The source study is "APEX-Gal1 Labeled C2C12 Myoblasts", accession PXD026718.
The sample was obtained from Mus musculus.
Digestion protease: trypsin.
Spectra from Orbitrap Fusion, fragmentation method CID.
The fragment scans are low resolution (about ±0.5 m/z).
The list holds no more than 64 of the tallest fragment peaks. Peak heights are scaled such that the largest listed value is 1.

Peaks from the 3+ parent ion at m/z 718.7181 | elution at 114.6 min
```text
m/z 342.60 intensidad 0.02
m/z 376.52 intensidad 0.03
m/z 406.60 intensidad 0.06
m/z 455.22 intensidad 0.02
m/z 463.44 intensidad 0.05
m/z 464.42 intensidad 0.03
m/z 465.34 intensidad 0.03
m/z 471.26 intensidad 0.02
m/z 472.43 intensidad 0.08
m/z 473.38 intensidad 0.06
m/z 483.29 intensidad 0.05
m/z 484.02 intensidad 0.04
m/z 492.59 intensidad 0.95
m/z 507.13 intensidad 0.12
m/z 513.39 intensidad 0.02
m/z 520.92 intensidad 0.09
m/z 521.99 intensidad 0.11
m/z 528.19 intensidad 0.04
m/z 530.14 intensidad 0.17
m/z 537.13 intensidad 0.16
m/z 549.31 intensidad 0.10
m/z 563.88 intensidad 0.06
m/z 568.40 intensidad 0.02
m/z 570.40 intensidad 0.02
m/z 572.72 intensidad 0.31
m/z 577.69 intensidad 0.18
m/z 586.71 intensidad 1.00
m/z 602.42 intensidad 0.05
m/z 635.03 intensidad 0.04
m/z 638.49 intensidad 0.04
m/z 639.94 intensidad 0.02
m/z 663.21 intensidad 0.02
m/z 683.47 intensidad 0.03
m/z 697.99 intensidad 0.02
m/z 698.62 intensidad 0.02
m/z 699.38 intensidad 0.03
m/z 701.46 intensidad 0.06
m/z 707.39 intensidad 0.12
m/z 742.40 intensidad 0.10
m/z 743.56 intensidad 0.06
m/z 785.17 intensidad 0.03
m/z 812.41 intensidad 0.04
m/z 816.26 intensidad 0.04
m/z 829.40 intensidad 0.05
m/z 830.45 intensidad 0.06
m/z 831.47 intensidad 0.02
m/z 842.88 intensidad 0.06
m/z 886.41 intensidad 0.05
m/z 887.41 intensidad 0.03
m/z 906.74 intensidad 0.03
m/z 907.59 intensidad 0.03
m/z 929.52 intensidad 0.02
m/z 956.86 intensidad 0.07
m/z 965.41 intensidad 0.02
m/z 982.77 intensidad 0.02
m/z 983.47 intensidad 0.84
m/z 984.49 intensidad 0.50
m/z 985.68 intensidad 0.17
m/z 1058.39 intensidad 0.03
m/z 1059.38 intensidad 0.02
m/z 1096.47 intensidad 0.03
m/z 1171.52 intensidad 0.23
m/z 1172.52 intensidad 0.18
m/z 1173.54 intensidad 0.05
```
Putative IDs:
1. LEVEDK[TMT6plex]DLPGSPNWVAR, high
Formula: C93[13C]4H153N24[15N]O30
Theoretical neutral mass: 2153.1320 Da
Precursor error: +0.2 ppm
Cleavages seen: 8 of 16
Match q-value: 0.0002
Source protein: Cadherin-15 (Cdh15, P33146)
Residues: 280-296
Neutral mass: 2153.132 Da
Peak annotations:
```text
m/z 342.60 intensidad 0.02 [n/a]
m/z 376.52 intensidad 0.03 [n/a]
m/z 406.60 intensidad 0.06 [n/a]
m/z 455.22 intensidad 0.02 [n/a]
m/z 463.44 intensidad 0.05 [n/a]
m/z 464.42 intensidad 0.03 [n/a]
m/z 465.34 intensidad 0.03 [n/a]
m/z 471.26 intensidad 0.02 [b4]
m/z 472.43 intensidad 0.08 [b6 2+]
m/z 473.38 intensidad 0.06 [n/a]
m/z 483.29 intensidad 0.05 [n/a]
m/z 484.02 intensidad 0.04 [n/a]
m/z 492.59 intensidad 0.95 [y9 2+]
m/z 507.13 intensidad 0.12 [n/a]
m/z 513.39 intensidad 0.02 [n/a]
m/z 520.92 intensidad 0.09 [b7-H2O 2+]
m/z 521.99 intensidad 0.11 [n/a]
m/z 528.19 intensidad 0.04 [n/a]
m/z 530.14 intensidad 0.17 [b7 2+]
m/z 537.13 intensidad 0.16 [n/a]
m/z 549.31 intensidad 0.10 [n/a]
m/z 563.88 intensidad 0.06 [n/a]
m/z 568.40 intensidad 0.02 [n/a]
m/z 570.40 intensidad 0.02 [n/a]
m/z 572.72 intensidad 0.31 [n/a]
m/z 577.69 intensidad 0.18 [b8-H2O 2+ or b8-NH3 2+]
m/z 586.71 intensidad 1.00 [b8 2+]
m/z 602.42 intensidad 0.05 [n/a]
m/z 635.03 intensidad 0.04 [b9 2+]
m/z 638.49 intensidad 0.04 [n/a]
m/z 639.94 intensidad 0.02 [n/a]
m/z 663.21 intensidad 0.02 [n/a]
m/z 683.47 intensidad 0.03 [n/a]
m/z 697.99 intensidad 0.02 [n/a]
m/z 698.62 intensidad 0.02 [n/a]
m/z 699.38 intensidad 0.03 [n/a]
m/z 701.46 intensidad 0.06 [n/a]
m/z 707.39 intensidad 0.12 [n/a]
m/z 742.40 intensidad 0.10 [y6]
m/z 743.56 intensidad 0.06 [y6 isotope]
m/z 785.17 intensidad 0.03 [y12 2+]
m/z 812.41 intensidad 0.04 [n/a]
m/z 816.26 intensidad 0.04 [n/a]
m/z 829.40 intensidad 0.05 [y7]
m/z 830.45 intensidad 0.06 [n/a]
m/z 831.47 intensidad 0.02 [n/a]
m/z 842.88 intensidad 0.06 [n/a]
m/z 886.41 intensidad 0.05 [y8]
m/z 887.41 intensidad 0.03 [n/a]
m/z 906.74 intensidad 0.03 [n/a]
m/z 907.59 intensidad 0.03 [n/a]
m/z 929.52 intensidad 0.02 [n/a]
m/z 956.86 intensidad 0.07 [n/a]
m/z 965.41 intensidad 0.02 [n/a]
m/z 982.77 intensidad 0.02 [n/a]
m/z 983.47 intensidad 0.84 [y9]
m/z 984.49 intensidad 0.50 [y9 isotope]
m/z 985.68 intensidad 0.17 [n/a]
m/z 1058.39 intensidad 0.03 [n/a]
m/z 1059.38 intensidad 0.02 [n/a]
m/z 1096.47 intensidad 0.03 [y10]
m/z 1171.52 intensidad 0.23 [b8]
m/z 1172.52 intensidad 0.18 [b8 isotope]
m/z 1173.54 intensidad 0.05 [n/a]
```